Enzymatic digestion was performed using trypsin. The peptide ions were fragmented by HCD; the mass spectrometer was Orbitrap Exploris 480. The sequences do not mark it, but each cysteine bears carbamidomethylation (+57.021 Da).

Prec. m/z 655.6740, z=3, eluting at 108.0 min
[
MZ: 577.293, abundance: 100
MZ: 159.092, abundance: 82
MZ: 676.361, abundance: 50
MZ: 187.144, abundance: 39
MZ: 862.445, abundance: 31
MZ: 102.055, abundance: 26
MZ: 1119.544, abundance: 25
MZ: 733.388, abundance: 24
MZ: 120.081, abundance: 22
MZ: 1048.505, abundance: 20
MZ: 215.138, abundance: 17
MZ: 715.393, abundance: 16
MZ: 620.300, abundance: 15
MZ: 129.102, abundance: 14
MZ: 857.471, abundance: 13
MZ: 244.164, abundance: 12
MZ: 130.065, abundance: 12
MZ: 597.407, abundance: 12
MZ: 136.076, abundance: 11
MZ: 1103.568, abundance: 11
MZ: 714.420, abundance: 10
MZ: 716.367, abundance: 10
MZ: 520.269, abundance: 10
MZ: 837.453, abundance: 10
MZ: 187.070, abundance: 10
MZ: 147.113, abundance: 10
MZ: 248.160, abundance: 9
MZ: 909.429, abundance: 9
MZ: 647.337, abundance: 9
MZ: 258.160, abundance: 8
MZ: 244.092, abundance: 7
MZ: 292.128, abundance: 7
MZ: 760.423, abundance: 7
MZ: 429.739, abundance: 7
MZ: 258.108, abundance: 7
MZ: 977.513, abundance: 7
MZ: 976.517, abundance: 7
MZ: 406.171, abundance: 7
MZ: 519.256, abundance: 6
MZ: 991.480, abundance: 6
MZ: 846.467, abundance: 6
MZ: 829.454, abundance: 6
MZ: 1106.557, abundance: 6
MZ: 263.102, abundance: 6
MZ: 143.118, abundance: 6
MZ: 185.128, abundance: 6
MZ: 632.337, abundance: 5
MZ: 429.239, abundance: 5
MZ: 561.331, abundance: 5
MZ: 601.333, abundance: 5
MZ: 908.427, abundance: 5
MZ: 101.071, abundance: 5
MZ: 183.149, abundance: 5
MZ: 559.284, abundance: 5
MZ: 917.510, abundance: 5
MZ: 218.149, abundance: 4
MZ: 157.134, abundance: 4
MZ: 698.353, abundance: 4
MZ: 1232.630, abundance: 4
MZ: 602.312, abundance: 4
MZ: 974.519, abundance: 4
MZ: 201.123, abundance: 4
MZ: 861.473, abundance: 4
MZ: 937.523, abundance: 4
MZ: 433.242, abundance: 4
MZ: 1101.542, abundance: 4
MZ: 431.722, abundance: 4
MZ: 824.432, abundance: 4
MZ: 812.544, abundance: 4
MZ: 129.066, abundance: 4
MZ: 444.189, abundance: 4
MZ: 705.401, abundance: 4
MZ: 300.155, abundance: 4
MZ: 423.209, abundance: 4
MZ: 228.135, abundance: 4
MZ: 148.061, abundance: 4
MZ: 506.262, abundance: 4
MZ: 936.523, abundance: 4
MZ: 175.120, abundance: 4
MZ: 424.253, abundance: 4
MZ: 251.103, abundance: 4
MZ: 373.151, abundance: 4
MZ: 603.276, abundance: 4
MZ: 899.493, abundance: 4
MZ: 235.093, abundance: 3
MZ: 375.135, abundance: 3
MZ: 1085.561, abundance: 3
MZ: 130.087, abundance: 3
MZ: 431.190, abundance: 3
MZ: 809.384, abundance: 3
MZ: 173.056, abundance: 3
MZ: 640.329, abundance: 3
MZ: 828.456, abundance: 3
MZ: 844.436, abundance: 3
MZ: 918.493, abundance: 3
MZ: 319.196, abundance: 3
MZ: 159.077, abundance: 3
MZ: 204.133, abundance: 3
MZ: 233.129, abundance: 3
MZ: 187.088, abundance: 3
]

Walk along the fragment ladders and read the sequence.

A neutral mass of 1964.000 Da follows from the precursor at m/z 655.6740 with charge 3+.

From a start of water plus a proton (19.018), the y ions read from the C-terminal end:
y1 147.113: +128.095 = K
y2 248.160: +101.047 = T
y3 319.196: +71.036 = A
y4 433.242: +114.046 = N
y5 520.269: +87.027 = S
y6 577.293: +57.024 = G
y7 676.361: +99.068 = V
y8 862.445: +186.084 = W
y9 991.480: +129.035 = E
y10 1048.505: +57.025 = G
y11 1119.544: +71.039 = A
y12 1232.630: +113.086 = L/I
End of the y ladder to MH+: 732.38 = a stretch of undetermined residues

b ladder from the N-terminus, baseline proton = 1.007:
b2 215.138: +214.131 = a gap that fits L/I + T (order open)
b4 506.262: +291.124 = a gap that fits Q + Y (order open)
b5 620.300: +114.038 = N
b6 733.388: +113.088 = L/I
b7 846.467: +113.079 = L/I
b8 917.510: +71.043 = A
b9 974.519: +57.009 = G
b10 1103.568: +129.049 = E

Together the steps give (214.131 Da)(291.124 Da)NLLAGEWVGSNATK, with each open stretch written as its mass. Mass does not tell L from I, so L stands for either.

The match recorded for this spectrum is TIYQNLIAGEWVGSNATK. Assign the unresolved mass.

- TI: calculated 214.132, observed 214.131
- YQ: calculated 291.122, observed 291.124
Its calculated mass is 1964.000 Da, and the precursor gives 1964.000.

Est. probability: 0.99
Annotated peaks: 101.071 is imm(Q); 102.055 is imm(E); 129.066 is internal AG; 129.102 is y1-18; 130.087 is y1-17; 136.076 is imm(Y); 147.113 is y1; 157.134 is internal IA-28; 159.077 is internal GE-28; 159.092 is imm(W); 185.128 is internal IA; 187.070 is internal GE; 187.144 is a2; 215.138 is b2; 228.135 is internal NL; 248.160 is y2; 258.108 is internal AGE; 292.128 is internal YQ; 319.196 is y3; 373.151 is internal GEW; 406.171 is internal YQN; 423.209 is y8-17^2; 431.722 is y8^2; 433.242 is y4; 444.189 is internal AGEW; 506.262 is b4; 519.256 is internal IYQN; 520.269 is y5; 559.284 is y6-18; 577.293 is y6; 603.276 is b5-17; 620.300 is b5; 676.361 is y7; 716.367 is b6-17; 733.388 is b6; 828.456 is b7-18; 829.454 is b7-17; 844.436 is y8-18; 846.467 is b7; 862.445 is y8; 899.493 is b8-18; 917.510 is b8; 974.519 is b9; 991.480 is y9; 1048.505 is y10; 1085.561 is b10-18; 1101.542 is y11-18; 1103.568 is b10; 1119.544 is y11; 1232.630 is y12